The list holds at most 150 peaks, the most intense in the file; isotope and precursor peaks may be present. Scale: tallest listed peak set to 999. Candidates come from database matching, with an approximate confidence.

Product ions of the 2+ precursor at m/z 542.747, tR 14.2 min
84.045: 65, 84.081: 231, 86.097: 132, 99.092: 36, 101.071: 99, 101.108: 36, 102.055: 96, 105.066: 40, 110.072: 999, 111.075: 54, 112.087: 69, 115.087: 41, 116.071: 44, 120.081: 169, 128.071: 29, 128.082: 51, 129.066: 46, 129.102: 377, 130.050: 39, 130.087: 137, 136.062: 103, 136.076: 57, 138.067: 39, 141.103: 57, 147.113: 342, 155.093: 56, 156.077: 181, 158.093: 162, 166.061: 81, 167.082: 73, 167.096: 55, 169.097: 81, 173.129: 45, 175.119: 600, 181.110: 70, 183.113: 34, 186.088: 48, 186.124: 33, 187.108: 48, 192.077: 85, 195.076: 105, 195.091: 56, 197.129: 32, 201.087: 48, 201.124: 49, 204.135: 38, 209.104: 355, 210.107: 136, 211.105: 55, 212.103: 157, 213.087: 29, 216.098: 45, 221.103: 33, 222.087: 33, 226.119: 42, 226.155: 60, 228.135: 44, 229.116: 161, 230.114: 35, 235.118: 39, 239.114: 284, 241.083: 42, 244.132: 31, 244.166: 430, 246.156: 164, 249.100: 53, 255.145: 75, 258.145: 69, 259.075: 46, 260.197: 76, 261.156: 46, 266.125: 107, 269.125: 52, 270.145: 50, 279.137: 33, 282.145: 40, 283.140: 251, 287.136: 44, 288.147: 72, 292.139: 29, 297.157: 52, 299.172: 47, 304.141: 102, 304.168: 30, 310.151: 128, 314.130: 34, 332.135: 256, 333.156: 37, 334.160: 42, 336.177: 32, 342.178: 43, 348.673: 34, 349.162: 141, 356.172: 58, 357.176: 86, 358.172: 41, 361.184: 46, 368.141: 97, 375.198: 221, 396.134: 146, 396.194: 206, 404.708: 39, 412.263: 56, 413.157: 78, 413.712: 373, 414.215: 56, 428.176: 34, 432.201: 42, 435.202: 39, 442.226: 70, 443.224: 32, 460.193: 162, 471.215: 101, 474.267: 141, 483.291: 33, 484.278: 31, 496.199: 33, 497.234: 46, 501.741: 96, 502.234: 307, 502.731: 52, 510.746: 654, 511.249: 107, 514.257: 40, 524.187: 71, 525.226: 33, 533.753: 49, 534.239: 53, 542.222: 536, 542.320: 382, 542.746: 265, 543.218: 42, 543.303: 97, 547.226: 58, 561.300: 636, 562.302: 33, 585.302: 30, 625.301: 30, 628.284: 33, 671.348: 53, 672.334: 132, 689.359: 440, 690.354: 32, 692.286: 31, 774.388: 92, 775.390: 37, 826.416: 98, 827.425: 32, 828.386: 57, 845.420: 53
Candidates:
- [Gln->pyro-Glu]-QM[Oxidation]HQSVAER (confident, 99%)
Calculated monoisotopic mass: 1083.4767 Da | Intensity explained: 39% | Measured neutral mass: 1083.479 Da
Fragment ions:
84.045,a1
101.071,immonium Q
102.055,immonium E
110.072,immonium H
111.075,immonium H iso1
112.087,immonium R-NH3
158.093,y1-NH3
175.119,y1
195.076,b2-CH4SO
258.145,internal SVA
259.075,b2
287.136,y2-NH3
332.135,b3-CH4SO
336.177,y6-H2O 2+
358.172,y3-NH3
368.141,a3
375.198,y3
396.134,b3
404.708,y7-H2O 2+
413.712,y7 2+
414.215,y7 2+ iso1
460.193,b4-CH4SO
474.267,y4
510.746,prec-CH4SO 2+
511.249,prec-CH4SO 2+ iso1
542.746,prec 2+
547.226,b5-CH4SO
561.300,y5
562.302,y5 iso1
671.348,y6-H2O
672.334,y6-NH3
689.359,y6
692.286,b6-H2O
826.416,y7
827.425,y7 iso1

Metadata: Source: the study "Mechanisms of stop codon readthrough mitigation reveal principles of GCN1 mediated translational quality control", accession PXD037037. Species in the dataset: Caenorhabditis elegans and Homo sapiens. Cleavage enzyme: trypsin. MS2 spectra: HCD, acquired on Q Exactive HF.